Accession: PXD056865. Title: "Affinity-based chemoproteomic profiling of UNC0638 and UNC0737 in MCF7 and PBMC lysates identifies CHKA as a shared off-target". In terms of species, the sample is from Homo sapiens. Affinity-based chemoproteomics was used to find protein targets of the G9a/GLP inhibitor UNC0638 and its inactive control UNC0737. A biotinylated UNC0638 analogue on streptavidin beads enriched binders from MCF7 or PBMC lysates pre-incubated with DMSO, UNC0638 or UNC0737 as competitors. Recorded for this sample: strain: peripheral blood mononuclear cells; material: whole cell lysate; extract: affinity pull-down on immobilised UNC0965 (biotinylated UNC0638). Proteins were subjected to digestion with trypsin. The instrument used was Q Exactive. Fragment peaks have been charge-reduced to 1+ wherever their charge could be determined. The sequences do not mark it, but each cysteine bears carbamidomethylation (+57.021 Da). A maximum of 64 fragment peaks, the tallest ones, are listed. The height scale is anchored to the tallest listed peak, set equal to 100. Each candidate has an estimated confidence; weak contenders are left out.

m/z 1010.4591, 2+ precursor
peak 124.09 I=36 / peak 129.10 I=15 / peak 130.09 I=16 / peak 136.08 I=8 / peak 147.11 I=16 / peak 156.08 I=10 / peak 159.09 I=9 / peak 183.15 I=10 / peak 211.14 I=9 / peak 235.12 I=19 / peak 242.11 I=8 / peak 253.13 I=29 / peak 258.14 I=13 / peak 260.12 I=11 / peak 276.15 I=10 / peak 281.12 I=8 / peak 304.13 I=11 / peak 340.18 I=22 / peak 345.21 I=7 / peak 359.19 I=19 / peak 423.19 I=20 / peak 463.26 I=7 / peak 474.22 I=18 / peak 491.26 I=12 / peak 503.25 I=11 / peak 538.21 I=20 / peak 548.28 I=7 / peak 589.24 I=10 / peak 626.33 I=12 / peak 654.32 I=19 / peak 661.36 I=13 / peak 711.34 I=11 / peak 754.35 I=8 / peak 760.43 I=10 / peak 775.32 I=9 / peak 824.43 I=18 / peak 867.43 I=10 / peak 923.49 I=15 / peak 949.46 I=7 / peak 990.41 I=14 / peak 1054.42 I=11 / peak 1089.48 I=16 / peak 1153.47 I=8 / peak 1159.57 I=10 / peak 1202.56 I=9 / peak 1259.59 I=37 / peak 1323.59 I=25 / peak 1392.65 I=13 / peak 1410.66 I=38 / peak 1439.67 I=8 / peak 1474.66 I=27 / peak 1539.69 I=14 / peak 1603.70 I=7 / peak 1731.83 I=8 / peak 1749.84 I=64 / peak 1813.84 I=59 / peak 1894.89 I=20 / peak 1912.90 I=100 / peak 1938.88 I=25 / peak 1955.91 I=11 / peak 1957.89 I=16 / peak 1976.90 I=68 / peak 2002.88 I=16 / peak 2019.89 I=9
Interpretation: [+43.0058]-YPIEHGIITNWDDM[+15.9949]EK, 90%
Modified residues: carbamylation on the N-terminus and oxidation on M14; Calculated mass: 2018.9044 Da; Precursor error: -0.4 ppm; Intensity explained: 36%; Bond coverage: 8 of 15; Measured neutral mass: 2018.904 Da; Stretches of unproven order: H5-D12
Assignments: [(147.11, "y1"), (276.15, "y2"), (423.19, "y3"), (538.21, "y4"), (1474.66, "y12"), (1603.70, "y13"), (1813.84, "y15"), (304.13, "b2"), (129.10, "y1-H2O"), (130.09, "y1-NH3"), (258.14, "y2-H2O"), (359.19, "y3-CH4SO"), (474.22, "y4-CH4SO"), (589.24, "y5-CH4SO"), (775.32, "y6-CH4SO"), (990.41, "y8-CH4SO"), (1410.66, "y12-CH4SO"), (1539.69, "y13-CH4SO"), (1749.84, "y15-CH4SO"), (136.08, "imm. Y"), (159.09, "imm. W")]